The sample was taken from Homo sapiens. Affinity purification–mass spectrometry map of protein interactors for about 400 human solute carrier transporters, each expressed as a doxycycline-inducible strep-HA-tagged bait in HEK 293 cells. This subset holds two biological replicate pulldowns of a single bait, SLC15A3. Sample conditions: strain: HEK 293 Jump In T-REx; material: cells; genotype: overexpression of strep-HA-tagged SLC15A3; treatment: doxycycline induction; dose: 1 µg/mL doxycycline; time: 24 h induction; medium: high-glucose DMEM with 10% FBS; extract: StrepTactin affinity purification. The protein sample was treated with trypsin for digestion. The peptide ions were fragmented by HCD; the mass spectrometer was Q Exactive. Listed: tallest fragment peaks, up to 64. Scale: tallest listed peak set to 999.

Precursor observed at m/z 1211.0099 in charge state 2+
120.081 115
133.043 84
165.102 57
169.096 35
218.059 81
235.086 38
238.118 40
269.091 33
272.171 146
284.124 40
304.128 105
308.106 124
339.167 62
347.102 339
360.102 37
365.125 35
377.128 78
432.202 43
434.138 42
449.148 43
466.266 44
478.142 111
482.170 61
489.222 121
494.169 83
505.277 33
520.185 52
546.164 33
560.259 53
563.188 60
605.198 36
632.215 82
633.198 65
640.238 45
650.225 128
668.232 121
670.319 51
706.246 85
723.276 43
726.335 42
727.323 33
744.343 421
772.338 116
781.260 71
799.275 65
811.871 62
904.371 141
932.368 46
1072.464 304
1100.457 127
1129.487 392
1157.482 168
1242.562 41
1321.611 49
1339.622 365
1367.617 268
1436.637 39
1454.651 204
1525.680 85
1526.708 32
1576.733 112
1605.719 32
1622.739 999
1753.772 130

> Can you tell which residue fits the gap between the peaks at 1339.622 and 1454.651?
The observed gap, 115.029, agrees with the residue mass of serine (S) with formylation, 115.027.

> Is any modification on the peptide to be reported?
Yes, namely carbamidomethylation on C4, formylation on S10, carbamidomethylation on C16 and carbamidomethylation on C21.

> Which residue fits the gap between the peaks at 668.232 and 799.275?
The spacing of 131.043 matches methionine (M), whose residue mass is 131.040.

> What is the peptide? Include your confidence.
SSFC[Carbamidomethyl]GEMPAS[Formyl]PLGPAC[Carbamidomethyl]PSAGC[Carbamidomethyl]PR (highly likely)

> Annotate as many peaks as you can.
mz,ion
1622.739,y16
744.343,y7
1129.487,y11
1339.622,y13
347.102,internal C[Carbamidomethyl]GE
1072.464,y10
1454.651,y14
272.171,y2
904.371,y8
1753.772,y17
650.225,b6-H2O
308.106,internal FC[Carbamidomethyl]
489.222,y4
668.232,b6
120.081,Imm-F
478.142,internal C[Carbamidomethyl]GEM
304.128,b3-H2O
1525.680,y15
133.043,Imm-C(cam)
494.169,internal FC[Carbamidomethyl]GE
218.059,internal C[Carbamidomethyl]G
781.260,b7-H2O
799.275,b7
811.871,y16++
482.170,b4
560.259,y5
670.319,y13++
1321.611,y13-H2O
640.238,a6
432.202,y3
726.335,y7-H2O
1242.562,y12
284.124,internal PAS[Formyl]
1436.637,y14-H2O
365.125,internal FC[Carbamidomethyl]G
169.096,internal PA
727.323,y7-NH3
1605.719,y16-NH3